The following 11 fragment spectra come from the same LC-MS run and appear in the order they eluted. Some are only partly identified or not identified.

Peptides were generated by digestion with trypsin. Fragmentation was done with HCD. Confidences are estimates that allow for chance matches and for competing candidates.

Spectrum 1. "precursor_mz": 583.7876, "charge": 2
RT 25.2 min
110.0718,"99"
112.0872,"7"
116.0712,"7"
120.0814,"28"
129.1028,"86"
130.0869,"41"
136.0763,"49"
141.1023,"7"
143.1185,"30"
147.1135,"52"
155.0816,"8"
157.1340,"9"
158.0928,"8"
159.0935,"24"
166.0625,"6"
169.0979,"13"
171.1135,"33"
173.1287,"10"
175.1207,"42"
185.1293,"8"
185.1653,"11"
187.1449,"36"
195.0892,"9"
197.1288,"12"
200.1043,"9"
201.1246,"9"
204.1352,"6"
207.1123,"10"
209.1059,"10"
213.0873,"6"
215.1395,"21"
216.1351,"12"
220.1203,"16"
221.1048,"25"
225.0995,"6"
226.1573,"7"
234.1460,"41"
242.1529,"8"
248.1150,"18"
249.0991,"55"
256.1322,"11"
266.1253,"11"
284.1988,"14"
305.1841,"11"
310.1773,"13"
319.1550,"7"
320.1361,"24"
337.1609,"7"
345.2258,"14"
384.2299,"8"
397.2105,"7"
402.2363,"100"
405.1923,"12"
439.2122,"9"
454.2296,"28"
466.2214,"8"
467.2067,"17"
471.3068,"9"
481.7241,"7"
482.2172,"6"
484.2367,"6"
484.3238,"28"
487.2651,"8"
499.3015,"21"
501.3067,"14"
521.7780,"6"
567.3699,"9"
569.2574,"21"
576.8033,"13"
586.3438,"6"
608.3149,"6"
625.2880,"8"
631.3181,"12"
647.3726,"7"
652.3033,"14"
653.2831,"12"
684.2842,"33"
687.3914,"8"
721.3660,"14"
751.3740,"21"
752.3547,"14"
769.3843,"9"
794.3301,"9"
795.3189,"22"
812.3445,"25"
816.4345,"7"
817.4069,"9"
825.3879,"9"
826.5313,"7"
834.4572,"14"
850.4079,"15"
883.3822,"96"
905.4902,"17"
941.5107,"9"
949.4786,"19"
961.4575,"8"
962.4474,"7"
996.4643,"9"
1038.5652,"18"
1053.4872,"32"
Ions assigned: y(1)-H2O+ 129.1028, y(1)-NH3+ 130.0869, immonium Y 136.0763, a(2)+ 143.1185, y(1)+ 147.1135, b(2)+ 171.1135, internal GIA 242.1529, b(3)+ 284.1988, y(2)+ 310.1773, y(3)+ 397.2105, y(4)+ 454.2296, y(5)+ 569.2574, y(6)+ 684.2842, b(8)-H2O+ 752.3547, y(7)-H2O+ 794.3301, y(7)-NH3+ 795.3189, y(7)+ 812.3445, y(8)+ 883.3822, y(9)+ 996.4643, y(10)+ 1053.4872
What it could be:
#1 LGIAQDDGSYK	99%
Molecular formula: C50H79N13O19 | Precursor mass error: -0.7 ppm | Bonds covered: 10 of 10 | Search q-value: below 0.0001

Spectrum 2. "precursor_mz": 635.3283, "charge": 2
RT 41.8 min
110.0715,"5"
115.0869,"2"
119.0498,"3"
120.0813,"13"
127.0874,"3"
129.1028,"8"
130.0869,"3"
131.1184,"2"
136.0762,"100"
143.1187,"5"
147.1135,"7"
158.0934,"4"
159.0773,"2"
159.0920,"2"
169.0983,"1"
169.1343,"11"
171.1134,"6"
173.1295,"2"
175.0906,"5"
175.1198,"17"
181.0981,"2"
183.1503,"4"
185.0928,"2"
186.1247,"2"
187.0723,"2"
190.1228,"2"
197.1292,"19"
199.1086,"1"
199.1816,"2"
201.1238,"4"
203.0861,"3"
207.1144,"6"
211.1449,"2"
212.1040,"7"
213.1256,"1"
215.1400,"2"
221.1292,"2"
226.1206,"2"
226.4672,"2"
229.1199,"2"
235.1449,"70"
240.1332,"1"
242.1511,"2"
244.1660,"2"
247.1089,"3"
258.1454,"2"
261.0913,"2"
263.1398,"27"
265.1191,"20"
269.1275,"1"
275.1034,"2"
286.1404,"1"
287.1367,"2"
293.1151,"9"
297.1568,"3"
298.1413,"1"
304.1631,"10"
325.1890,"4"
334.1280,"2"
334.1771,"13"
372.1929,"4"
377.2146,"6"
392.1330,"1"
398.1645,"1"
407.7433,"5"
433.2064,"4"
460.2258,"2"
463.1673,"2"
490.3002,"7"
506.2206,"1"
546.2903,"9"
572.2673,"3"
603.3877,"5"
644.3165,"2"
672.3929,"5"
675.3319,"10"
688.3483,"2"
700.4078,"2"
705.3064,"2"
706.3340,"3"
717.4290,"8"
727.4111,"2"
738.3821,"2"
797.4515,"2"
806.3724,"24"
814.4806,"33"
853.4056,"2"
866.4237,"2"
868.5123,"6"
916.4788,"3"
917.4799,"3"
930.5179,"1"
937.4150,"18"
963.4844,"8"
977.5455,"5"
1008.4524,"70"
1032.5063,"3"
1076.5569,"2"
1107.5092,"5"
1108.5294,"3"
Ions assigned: immonium Y 136.0762, y(1)-NH3+ 158.0934, y(1)+ 175.1198, a(2)+ 265.1191, b(2)-H2O+ 275.1034, b(2)+ 293.1151, internal PNI 325.1890, y(3)+ 377.2146, y(7)++ 407.7433, y(4)+ 490.3002, y(5)+ 603.3877, y(6)-NH3+ 700.4078, y(6)+ 717.4290, y(7)-NH3+ 797.4515, y(7)+ 814.4806, y(8)+ 977.5455
What it could be:
#1 EYYPNIITTR	99%
Molecular formula: C58H88N14O18 | Precursor mass error: +1.5 ppm | Bonds covered: 7 of 9 | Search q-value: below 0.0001
Likely interfering peptide: YVAMMELEER/2 at m/z 635.79, with b(2)+ 263.1398, y(2)+ 304.1631, b(3)+ 334.1771, y(3)+ 433.2064, y(4)+ 546.2903, y(5)+ 675.3319, y(6)+ 806.3724, y(7)+ 937.4150, y(8)+ 1008.4524

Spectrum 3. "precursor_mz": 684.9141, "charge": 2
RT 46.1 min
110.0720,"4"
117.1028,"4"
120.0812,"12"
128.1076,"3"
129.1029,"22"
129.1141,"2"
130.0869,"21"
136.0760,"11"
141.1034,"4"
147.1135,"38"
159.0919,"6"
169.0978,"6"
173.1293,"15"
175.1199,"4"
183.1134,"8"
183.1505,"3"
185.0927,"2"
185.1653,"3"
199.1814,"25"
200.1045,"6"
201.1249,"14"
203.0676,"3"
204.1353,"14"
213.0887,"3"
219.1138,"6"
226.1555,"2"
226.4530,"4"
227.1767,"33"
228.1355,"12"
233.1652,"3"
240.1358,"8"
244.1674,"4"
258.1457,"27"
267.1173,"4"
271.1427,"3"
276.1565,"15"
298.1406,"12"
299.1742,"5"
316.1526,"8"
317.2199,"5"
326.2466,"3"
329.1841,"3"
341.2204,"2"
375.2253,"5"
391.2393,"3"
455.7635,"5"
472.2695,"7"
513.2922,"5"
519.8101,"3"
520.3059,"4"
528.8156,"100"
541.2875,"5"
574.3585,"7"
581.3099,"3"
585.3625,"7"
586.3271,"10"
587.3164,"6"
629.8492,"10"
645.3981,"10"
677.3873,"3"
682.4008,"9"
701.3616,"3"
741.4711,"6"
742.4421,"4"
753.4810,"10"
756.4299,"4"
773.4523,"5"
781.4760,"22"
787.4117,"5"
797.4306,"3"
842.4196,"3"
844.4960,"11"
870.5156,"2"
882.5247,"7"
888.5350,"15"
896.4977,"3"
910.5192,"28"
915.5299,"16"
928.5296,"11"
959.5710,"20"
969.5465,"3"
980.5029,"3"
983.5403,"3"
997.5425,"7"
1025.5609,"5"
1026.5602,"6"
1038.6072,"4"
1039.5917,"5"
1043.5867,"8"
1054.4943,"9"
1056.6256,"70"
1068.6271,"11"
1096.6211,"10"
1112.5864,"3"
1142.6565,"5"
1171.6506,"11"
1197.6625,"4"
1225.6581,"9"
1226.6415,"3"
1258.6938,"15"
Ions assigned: y(1)-H2O+ 129.1029, y(1)-NH3+ 130.0869, y(1)+ 147.1135, a(2)+ 199.1814, y(2)+ 204.1353, b(2)+ 227.1767, internal GSL-H2O 240.1358, internal GSL 258.1457, internal QAA 271.1427, internal VQA 299.1742, y(3)+ 317.2199, b(3)+ 326.2466, internal AGSL 329.1841, internal LVQ 341.2204, y(11)-H2O++ 513.2922, y(6)+ 574.3585, y(7)+ 645.3981, y(8)-NH3+ 756.4299, y(8)+ 773.4523, y(9)+ 844.4960, y(10)+ 915.5299, y(11)-NH3+ 1026.5602, y(11)+ 1043.5867, y(12)+ 1142.6565
What it could be:
#1 LLVQAAQAGSLIGK	99%
Molecular formula: C61H109N17O18 | Precursor mass error: -0.0 ppm | Bonds covered: 10 of 13 | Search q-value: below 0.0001

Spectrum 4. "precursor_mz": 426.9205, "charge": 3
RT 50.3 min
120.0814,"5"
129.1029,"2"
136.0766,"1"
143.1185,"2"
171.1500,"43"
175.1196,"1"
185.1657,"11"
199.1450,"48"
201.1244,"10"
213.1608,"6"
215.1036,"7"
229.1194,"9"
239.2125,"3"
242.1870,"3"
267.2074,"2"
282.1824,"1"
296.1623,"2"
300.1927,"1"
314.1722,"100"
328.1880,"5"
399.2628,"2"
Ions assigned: immonium F 120.0814, y(1)-H2O+ 129.1029
What it could be:
#1 FMGIELVTLKK	60%

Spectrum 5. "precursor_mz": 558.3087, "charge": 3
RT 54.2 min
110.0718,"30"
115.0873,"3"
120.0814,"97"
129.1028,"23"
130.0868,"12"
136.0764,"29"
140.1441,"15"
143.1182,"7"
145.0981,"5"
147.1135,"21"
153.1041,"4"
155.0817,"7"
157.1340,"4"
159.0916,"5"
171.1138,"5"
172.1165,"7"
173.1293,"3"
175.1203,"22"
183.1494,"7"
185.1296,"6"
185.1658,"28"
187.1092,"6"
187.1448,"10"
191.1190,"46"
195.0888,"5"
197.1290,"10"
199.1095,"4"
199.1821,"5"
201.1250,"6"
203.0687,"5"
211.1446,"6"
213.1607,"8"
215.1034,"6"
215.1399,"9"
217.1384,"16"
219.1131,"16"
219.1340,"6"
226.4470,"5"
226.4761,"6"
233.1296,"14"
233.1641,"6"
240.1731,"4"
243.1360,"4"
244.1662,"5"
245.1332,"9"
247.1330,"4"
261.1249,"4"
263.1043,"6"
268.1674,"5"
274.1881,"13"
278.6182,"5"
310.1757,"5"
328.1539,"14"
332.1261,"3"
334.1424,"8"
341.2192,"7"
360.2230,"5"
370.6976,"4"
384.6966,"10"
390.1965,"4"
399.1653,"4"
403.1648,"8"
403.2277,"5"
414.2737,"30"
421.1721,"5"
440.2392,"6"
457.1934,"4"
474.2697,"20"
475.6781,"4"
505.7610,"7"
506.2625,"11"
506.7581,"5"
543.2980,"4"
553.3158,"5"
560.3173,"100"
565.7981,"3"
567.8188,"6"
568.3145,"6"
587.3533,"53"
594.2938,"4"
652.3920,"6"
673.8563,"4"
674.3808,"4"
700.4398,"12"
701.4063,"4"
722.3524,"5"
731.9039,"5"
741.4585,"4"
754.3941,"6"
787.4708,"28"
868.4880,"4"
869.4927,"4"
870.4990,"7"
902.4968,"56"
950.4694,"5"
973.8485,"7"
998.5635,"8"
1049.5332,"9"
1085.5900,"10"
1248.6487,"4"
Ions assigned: immonium H 110.0718, immonium F 120.0814, immonium Y 136.0764, y(1)+ 175.1203, a(2)+ 187.1448, b(2)-H2O+ 197.1290, b(2)+ 215.1399, internal VIQ 341.2192, y(3)+ 440.2392, y(10)++ 543.2980, y(5)+ 652.3920, y(7)+ 870.4990, y(9)+ 998.5635, y(10)+ 1085.5900, y(11)+ 1248.6487
What it could be:
#1 ITIPYSGAFAVIQHR	99%
Molecular formula: C78H121N21O20 | Precursor mass error: -3.2 ppm | Bonds covered: 8 of 14 | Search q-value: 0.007

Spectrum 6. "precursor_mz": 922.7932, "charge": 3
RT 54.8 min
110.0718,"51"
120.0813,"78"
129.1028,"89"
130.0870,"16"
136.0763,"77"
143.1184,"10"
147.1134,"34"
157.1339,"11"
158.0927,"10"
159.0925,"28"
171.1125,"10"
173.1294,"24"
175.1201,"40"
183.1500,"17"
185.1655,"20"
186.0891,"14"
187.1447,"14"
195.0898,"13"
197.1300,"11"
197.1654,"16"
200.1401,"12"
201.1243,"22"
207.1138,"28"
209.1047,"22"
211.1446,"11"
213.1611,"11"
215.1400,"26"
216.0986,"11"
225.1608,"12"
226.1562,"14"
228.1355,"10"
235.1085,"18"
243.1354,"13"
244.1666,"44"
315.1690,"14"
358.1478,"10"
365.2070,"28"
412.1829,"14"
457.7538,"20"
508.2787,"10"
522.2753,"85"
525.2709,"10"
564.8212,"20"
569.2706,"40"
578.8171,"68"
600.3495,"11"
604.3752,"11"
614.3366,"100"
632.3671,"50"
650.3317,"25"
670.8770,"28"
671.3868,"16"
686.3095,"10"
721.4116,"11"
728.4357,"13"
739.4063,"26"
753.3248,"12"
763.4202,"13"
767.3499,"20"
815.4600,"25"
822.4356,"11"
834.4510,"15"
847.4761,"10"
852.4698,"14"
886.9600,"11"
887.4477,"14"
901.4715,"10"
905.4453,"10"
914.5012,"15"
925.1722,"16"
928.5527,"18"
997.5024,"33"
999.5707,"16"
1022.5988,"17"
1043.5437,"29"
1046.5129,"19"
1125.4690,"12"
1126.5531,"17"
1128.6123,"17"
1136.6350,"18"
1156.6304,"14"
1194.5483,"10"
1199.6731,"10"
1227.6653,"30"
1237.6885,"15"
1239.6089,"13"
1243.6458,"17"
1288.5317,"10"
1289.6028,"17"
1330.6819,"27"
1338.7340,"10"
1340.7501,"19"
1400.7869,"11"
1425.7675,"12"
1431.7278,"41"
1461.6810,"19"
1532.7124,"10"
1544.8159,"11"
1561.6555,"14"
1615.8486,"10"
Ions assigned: immonium F 120.0813, y(1)-H2O+ 129.1028, y(1)-NH3+ 130.0870, immonium Y 136.0763, y(1)+ 147.1134, a(2)+ 207.1138, b(2)+ 235.1085, y(6)+ 739.4063, b(7)+ 753.3248, y(9)+ 1022.5988, y(10)+ 1136.6350, b(12)+ 1194.5483, y(11)+ 1237.6885, y(12)+ 1338.7340, y(13)+ 1425.7675
What it could be:
#1 YASGM(ox)NLVLDGGFSTTNVALTEAYKK	90%
Molecular formula: C122H192N30O41S | Precursor mass error: -0.2 ppm | Bonds covered: 10 of 25 | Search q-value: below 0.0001

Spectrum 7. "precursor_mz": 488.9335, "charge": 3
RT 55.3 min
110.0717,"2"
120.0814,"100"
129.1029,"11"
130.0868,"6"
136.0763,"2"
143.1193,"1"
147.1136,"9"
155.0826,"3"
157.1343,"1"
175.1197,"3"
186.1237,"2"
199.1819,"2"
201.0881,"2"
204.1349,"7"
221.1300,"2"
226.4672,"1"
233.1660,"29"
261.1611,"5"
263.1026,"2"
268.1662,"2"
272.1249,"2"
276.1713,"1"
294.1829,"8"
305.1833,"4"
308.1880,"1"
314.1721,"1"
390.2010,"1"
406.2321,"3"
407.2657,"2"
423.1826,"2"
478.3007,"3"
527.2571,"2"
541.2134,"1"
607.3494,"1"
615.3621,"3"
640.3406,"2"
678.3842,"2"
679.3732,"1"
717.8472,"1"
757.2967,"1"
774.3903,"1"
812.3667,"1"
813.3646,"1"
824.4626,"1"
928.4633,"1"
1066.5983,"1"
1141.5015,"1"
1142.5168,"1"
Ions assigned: immonium H 110.0717, y(1)-H2O+ 129.1029, y(1)-NH3+ 130.0868, y(1)+ 147.1136, y(3)+ 390.2010, y(4)+ 527.2571, y(5)+ 640.3406, y(7)+ 824.4626, y(9)+ 1066.5983
What it could be:
#1 MPGIIEALIHNEK	90%
Molecular formula: C65H109N17O19S | Precursor mass error: -1.3 ppm | Bonds covered: 6 of 12 | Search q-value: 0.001

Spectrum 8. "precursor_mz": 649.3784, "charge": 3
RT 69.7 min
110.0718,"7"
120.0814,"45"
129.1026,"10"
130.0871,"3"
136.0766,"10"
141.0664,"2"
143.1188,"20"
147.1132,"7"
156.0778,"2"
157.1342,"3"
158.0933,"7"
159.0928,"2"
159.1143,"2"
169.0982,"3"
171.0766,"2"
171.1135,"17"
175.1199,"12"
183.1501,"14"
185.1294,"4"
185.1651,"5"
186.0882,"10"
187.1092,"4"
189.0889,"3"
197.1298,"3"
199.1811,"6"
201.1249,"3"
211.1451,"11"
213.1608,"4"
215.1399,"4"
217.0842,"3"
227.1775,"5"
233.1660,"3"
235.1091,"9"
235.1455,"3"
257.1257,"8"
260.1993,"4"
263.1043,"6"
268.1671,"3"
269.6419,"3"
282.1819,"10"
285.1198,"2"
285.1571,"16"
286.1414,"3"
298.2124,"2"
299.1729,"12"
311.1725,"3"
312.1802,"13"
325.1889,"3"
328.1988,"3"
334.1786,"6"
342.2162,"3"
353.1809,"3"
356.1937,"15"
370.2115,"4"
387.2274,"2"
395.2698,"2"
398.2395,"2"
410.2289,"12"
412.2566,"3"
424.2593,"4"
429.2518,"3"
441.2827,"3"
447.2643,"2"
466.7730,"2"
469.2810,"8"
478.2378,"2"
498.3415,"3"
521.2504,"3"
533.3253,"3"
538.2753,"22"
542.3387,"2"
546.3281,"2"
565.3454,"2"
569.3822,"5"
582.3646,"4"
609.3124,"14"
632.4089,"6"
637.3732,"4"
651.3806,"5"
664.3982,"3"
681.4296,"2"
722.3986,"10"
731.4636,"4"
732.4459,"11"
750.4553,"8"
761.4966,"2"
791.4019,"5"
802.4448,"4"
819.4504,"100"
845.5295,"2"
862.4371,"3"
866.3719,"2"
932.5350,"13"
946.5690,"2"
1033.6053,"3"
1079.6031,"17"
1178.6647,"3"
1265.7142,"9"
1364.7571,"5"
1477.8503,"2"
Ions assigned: immonium H 110.0718, immonium F 120.0814, a(2)+ 143.1188, internal AI-CO 157.1342, y(1)-NH3+ 158.0933, internal VS-CO 159.1143, internal AP 169.0982, b(2)+ 171.1135, y(1)+ 175.1199, internal IP-CO 183.1501, internal AI 185.1294, internal IV-CO 185.1651, internal AN 186.0882, internal VS 187.1092, internal II-CO 199.1811, internal IP 211.1451, internal IV 213.1608, internal II 227.1775, internal ANA 257.1257, y(4)++ 269.6419, internal PLA 282.1819, b(3)+ 285.1571, internal AII 298.2124, internal NAI 299.1729, y(2)+ 312.1802, a(4)+ 328.1988, internal SVF 334.1786, b(4)+ 356.1937, internal ANAI 370.2115, internal IPLA 395.2698, y(7)++ 410.2289, internal NAII 412.2566, a(5)+ 441.2827, internal SVFI 447.2643, y(8)++ 466.7730, b(5)+ 469.2810, y(4)-NH3+ 521.2504, y(4)+ 538.2753, b(6)+ 582.3646, y(5)+ 609.3124, b(7)-NH3+ 664.3982, b(7)+ 681.4296, y(6)+ 722.3986, b(8)-H2O+ 750.4553, y(7)+ 819.4504, y(8)+ 932.5350, y(9)+ 1079.6031, y(10)+ 1178.6647, y(11)+ 1265.7142, y(13)+ 1477.8503
What it could be:
#1 VANAIIVSVFIPLAPEHR	50%
#2 VANAIIVSVFLPLAPEHR	50%

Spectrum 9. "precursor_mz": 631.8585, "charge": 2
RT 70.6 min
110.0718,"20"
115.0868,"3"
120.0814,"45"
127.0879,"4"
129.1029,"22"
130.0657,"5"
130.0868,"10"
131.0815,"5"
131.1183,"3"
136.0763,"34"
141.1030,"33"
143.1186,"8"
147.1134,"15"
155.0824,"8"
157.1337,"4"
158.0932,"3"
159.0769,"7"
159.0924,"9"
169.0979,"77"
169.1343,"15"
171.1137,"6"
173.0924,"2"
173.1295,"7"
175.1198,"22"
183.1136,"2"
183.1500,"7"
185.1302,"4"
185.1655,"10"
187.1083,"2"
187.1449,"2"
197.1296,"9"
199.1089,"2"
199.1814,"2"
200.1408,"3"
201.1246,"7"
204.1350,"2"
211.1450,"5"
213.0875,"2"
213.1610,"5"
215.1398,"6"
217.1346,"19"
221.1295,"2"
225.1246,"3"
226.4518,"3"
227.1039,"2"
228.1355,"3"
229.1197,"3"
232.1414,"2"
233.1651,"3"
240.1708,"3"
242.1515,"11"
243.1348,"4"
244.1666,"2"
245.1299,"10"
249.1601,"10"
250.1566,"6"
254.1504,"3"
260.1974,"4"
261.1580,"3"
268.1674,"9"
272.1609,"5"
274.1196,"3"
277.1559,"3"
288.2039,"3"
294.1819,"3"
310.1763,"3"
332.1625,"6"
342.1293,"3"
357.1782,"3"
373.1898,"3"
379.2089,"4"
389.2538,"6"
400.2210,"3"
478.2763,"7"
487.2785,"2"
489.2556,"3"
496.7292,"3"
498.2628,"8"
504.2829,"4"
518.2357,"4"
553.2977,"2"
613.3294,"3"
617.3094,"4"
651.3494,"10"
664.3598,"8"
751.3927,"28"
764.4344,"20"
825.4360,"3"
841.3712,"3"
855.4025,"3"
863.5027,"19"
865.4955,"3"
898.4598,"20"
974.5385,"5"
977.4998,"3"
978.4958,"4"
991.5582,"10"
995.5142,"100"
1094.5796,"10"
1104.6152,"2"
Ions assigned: immonium F 120.0814, a(2)+ 131.0815, y(1)-NH3+ 158.0932, b(2)+ 159.0769, y(1)+ 175.1198, a(3)+ 244.1666, b(3)-H2O+ 254.1504, b(3)+ 272.1609, y(2)+ 288.2039, y(3)+ 389.2538, b(4)+ 400.2210, y(8)-H2O++ 487.2785, y(4)+ 504.2829, y(5)+ 651.3494, y(6)+ 764.4344, y(7)+ 863.5027, y(8)-NH3+ 974.5385, y(8)+ 991.5582
What it could be:
#1 SALQVLFDTLR	99%
Molecular formula: C57H95N15O17 | Precursor mass error: -0.5 ppm | Bonds covered: 9 of 10 | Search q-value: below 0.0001
Likely interfering peptide: APVPFSWVFGR/2 at m/z 631.84, with b(2)+ 169.0979, y(2)+ 232.1414, b(3)+ 268.1674, y(3)+ 379.2089, y(4)+ 478.2763, y(5)+ 664.3598, y(6)+ 751.3927, y(7)+ 898.4598, y(8)+ 995.5142, y(9)+ 1094.5796

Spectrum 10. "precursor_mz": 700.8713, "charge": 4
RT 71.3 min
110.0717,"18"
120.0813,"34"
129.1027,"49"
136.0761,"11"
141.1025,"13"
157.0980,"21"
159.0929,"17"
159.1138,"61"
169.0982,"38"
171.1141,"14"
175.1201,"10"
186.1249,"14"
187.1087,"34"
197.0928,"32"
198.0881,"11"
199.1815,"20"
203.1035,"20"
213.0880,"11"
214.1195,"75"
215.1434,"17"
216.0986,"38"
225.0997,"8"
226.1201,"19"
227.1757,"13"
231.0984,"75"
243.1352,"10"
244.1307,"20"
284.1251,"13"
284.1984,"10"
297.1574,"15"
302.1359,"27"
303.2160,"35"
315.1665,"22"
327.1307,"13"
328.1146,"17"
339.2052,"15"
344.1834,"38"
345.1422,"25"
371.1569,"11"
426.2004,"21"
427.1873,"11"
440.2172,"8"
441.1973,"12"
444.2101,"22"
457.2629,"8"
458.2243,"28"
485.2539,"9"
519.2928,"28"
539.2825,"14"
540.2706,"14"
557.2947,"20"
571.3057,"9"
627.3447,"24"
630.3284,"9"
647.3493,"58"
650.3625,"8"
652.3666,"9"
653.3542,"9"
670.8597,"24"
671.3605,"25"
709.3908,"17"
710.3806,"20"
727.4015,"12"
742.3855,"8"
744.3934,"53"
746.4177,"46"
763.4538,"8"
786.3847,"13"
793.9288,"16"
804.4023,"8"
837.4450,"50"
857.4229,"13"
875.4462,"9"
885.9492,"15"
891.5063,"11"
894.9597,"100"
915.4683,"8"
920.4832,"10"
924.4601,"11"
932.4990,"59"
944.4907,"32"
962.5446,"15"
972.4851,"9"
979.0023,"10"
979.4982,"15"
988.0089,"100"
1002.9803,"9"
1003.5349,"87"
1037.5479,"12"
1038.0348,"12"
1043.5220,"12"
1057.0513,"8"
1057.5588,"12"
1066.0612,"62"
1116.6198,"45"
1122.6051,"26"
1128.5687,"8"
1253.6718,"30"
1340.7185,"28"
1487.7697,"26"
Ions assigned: immonium H 110.0717, immonium F 120.0813, y(1)-H2O+ 129.1027, internal GV 157.0980, immonium W 159.0929, internal VS-CO 159.1138, internal VS-H2O 169.0982, internal LG 171.1141, a(2)+ 186.1249, internal VS 187.1087, b(2)-NH3+ 197.0928, internal NT-H2O 198.0881, internal IL-CO 199.1815, internal TE-CO 203.1035, internal TE-H2O 213.0880, b(2)+ 214.1195, internal NT 216.0986, internal SH 225.0997, internal GVS-H2O 226.1201, internal IL 227.1757, internal TE 231.0984, internal EI 243.1352, internal GVS 244.1307, internal SVD-H2O 284.1251, internal ILG 284.1984, b(3)-H2O+ 297.1574, internal SVD 302.1359, y(2)+ 303.2160, b(3)+ 315.1665, internal NTE-H2O 327.1307, internal TEI 344.1834, internal NTE 345.1422, b(4)-H2O+ 426.2004, b(4)-NH3+ 427.1873, b(4)+ 444.2101, internal NTEI 458.2243, internal FSHL 485.2539, y(4)+ 519.2928, b(5)-H2O+ 539.2825, b(5)-NH3+ 540.2706, b(5)+ 557.2947, y(10)++ 627.3447, y(5)-NH3+ 630.3284, y(5)+ 647.3493, b(6)-H2O+ 652.3666, b(6)-NH3+ 653.3542, y(11)++ 670.8597, y(11)++ 13C 671.3605, b(7)-H2O+ 709.3908, b(7)-NH3+ 710.3806, b(7)+ 727.4015, y(12)++ 744.3934, y(6)+ 746.4177, y(13)++ 793.9288, y(14)++ 837.4450, y(15)-H2O++ 885.9492, y(15)++ 894.9597, y(7)-NH3+ 915.4683, y(7)+ 932.4990, y(16)++ 944.4907, y(17)-H2O++ 979.0023, y(17)-NH3++ 979.4982, y(17)++ 988.0089, y(8)+ 1003.5349, y(18)++ 1037.5479, y(19)-H2O++ 1057.0513, y(19)-H2O++ 13C 1057.5588, y(19)++ 1066.0612, y(9)+ 1116.6198, y(20)++ 1122.6051, y(10)+ 1253.6718, y(11)+ 1340.7185, y(12)+ 1487.7697
What it could be:
#1 VNTEILGVSVDSVFSHLAWVQTDRK	99%
Molecular formula: C125H198N34O39 | Precursor mass error: +0.2 ppm | Bonds covered: 21 of 24 | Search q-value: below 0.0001

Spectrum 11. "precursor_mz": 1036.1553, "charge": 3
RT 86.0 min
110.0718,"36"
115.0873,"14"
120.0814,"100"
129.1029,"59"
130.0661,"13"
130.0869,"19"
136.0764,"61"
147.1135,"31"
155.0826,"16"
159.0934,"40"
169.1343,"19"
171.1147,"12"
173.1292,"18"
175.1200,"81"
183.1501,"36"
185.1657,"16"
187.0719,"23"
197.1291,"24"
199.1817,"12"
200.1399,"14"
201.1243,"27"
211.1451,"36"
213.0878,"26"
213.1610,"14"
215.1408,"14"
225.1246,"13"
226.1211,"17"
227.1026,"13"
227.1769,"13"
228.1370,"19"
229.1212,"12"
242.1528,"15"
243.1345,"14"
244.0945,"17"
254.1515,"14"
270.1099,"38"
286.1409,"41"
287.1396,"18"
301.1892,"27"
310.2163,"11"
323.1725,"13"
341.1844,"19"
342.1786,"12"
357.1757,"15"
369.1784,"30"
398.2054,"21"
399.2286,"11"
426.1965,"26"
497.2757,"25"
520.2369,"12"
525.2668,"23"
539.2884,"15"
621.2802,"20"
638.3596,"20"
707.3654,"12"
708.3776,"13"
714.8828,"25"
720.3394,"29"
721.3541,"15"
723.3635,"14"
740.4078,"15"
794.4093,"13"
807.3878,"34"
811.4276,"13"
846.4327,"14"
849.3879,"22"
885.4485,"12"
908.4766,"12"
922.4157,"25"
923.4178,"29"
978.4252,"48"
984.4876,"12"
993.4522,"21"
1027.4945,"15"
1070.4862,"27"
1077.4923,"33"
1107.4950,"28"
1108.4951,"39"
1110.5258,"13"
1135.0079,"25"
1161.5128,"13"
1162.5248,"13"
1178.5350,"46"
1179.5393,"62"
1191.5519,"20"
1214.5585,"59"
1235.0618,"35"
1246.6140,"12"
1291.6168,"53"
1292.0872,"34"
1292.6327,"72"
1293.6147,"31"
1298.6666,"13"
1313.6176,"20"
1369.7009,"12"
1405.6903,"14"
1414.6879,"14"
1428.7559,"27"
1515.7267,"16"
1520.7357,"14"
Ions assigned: immonium H 110.0718, immonium F 120.0814, a(2)+ 129.1029, y(1)+ 175.1200, b(3)+ 254.1515, internal GPD 270.1099, a(4)+ 341.1844, b(4)+ 369.1784, a(5)+ 398.2054, b(5)+ 426.1965, a(6)+ 497.2757, b(6)+ 525.2668, b(7)+ 638.3596, b(8)-H2O+ 707.3654, y(6)+ 720.3394, y(7)+ 849.3879, y(8)+ 978.4252, y(19)++ 1070.4862, y(9)+ 1077.4923, y(20)++ 1135.0079, y(21)++ 1191.5519, y(10)+ 1214.5585, y(22)++ 1235.0618, y(23)++ 1291.6168, y(11)+ 1313.6176, y(12)+ 1414.6879, y(13)+ 1515.7267
What it could be:
#1 VGPDGVLSIESSSSFETTVHVEEGMEIDR	99%
Molecular formula: C131H208N34O51S | Precursor mass error: -0.2 ppm | Bonds covered: 17 of 28 | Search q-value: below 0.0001